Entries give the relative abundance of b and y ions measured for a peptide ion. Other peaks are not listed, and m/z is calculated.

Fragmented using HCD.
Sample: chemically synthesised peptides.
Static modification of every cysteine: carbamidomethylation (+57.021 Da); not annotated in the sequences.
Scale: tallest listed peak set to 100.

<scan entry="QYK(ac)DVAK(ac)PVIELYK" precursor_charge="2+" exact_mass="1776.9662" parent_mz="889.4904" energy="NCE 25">
<MZ>147.113 292.129 310.176 423.260 462.235 552.303 577.262 665.387 676.330 678.364 743.929 747.367 825.461 861.508 917.473 1031.614 1102.651 1113.594 1201.719 1226.678 1316.746 1355.721 1486.852</MZ>
<RelativeIntensity>3 9 8 7 15 14 6 7 9 2 14 9 3 100 15 34 65 2 17 2 36 1 13</RelativeIntensity>
<annotation>"y1" "b2" "y2" "y3" "b3" "y4" "b4" "y5" "b5" "b11^2" "y12^2" "b6" "y13^2" "y7" "b7" "y8" "y9" "b9" "y10" "b10" "y11" "b11" "y12"</annotation>
</scan>

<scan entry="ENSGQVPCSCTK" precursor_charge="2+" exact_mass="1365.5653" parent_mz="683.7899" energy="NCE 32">
<MZ>244.093 248.160 331.125 376.657 388.146 408.191 495.223 516.205 615.273 655.254 752.307 851.375 979.434 1036.455 1123.487</MZ>
<RelativeIntensity>5 2 1 3 1 3 7 3 2 5 100 16 2 6 6</RelativeIntensity>
<annotation>"b2" "y2" "b3" "y6^2" "b4" "y3" "y4" "b5" "b6" "y5" "y6" "y7" "y8" "y9" "y10"</annotation>
</scan>

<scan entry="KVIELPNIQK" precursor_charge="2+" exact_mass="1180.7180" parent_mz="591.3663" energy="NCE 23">
<MZ>147.113 228.171 275.171 341.255 388.255 454.284 470.297 477.785 502.298 518.313 527.319 583.381 599.351 712.435 794.477 841.478 907.561 954.562 1035.620 1053.630</MZ>
<RelativeIntensity>11 25 10 15 3 3 12 4 2 2 4 49 57 26 9 37 15 100 15 53</RelativeIntensity>
<annotation>"y1" "b2" "y2" "b3" "y3" "b8^2" "b4" "y8^2" "y4" "b9^2" "y9^2" "b5" "y5" "y6" "b7" "y7" "b8" "y8" "b9" "y9"</annotation>
</scan>

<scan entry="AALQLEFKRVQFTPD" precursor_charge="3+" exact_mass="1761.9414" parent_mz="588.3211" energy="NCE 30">
<MZ>134.045 143.081 231.098 256.166 332.145 384.224 497.308 626.351 633.828 642.875 690.370 716.409 754.399 766.933 773.419 810.941 846.459</MZ>
<RelativeIntensity>2 8 100 6 3 7 4 3 1 2 3 4 5 10 1 9 4</RelativeIntensity>
<annotation>"y1" "b2" "y2" "b3" "y3" "b4" "b5" "b6" "y10^2" "b11^2" "y11^2" "b12^2" "y12^2" "b13^2" "b7" "y13^2" "y14^2"</annotation>
</scan>